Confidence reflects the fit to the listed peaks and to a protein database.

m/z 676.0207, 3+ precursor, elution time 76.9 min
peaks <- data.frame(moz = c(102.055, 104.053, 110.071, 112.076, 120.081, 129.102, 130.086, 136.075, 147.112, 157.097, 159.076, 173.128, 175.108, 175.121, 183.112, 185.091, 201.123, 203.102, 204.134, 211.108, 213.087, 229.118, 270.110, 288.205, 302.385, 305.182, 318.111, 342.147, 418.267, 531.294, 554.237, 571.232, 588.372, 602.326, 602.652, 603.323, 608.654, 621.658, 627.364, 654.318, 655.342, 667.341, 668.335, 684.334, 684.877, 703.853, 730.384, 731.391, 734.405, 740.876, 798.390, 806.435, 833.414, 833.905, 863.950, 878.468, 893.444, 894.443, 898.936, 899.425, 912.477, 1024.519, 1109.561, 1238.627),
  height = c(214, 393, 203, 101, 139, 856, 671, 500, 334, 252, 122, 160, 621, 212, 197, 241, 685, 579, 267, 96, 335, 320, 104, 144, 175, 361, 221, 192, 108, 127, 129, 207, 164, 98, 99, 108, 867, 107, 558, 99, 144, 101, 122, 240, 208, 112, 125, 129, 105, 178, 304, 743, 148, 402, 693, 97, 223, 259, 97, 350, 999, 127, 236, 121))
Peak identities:
- 147.11: y1 +K
- 204.13: y2 +G
- 305.18: y3 +T
- 418.27: y4 +L
- 588.37: y6 +VA
- 627.36: y12²⁺
- 684.88: y13²⁺ +D
- 734.41: y14²⁺ +V
- 806.44: y16²⁺ +GS
- 863.95: y17²⁺ +D
- 912.48: y18²⁺ +P
- 608.65: y18³⁺
- 203.10: b2 +TT
- 129.10: y1-H2O
- 130.09: y1-NH3
- 201.12: y4-NH3²⁺
- 185.09: b2-H2O
- 175.11: a2
- 159.08: internal TG
- 213.09: internal PD
- 270.11: internal PDG
- 571.23: internal PDGSVD
Candidate: TTPDGSVDSRPLPDVALTGK 99%
PTMs: none
Elemental formula: C86H144N24O32
Monoisotopic mass: 2025.0378 Da
Precursor error: +1.2 ppm
Matched intensity: 56%
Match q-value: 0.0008
Order not shown by the fragments: G5-S6, S9-D14, V15-A16

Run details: The study's record names Mus musculus and Rattus norvegicus. For digestion, trypsin was used. Note that fragmentation was by HCD.